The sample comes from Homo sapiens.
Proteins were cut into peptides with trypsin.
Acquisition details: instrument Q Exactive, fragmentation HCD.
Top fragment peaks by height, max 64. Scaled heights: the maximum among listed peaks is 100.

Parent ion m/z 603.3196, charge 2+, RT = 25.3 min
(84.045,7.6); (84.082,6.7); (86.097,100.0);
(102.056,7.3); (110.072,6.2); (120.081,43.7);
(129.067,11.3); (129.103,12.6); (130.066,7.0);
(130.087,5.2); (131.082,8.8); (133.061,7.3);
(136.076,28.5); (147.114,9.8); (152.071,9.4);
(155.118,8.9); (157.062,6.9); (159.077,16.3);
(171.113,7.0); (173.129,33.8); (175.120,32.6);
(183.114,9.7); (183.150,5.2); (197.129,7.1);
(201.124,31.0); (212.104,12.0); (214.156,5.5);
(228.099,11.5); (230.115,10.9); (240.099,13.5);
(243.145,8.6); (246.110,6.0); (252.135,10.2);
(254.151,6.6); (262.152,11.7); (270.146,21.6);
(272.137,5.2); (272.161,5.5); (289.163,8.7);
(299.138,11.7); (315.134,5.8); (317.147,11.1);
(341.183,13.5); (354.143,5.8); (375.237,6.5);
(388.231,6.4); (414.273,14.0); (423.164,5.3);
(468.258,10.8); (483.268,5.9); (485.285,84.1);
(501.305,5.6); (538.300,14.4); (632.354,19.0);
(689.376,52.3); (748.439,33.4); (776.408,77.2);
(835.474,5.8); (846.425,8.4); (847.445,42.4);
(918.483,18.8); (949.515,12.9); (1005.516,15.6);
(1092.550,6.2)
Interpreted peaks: [(147.11, "y1 +K"), (847.45, "y7"), (918.48, "y8 +A"), (1005.52, "y9 +S"), (1092.55, "y10 +S"), (201.12, "b2 +LS"), (129.10, "y1-H2O"), (130.09, "y1-NH3"), (183.11, "b2-H2O"), (270.15, "b3-H2O"), (341.18, "b4-H2O"), (173.13, "a2"), (228.10, "int SSA-H2O"), (246.11, "int SSA"), (84.05, "immonium E-H2O"), (84.08, "immonium K-NH3"), (86.10, "immonium L/I"), (102.06, "immonium E")]
Match: LSSAEELSEIK
Probability: 99%
Calculated mass: 1204.6187 Da; Error: +4.9 ppm; Backbone bonds with an ion: 5 of 10; Species: Homo sapiens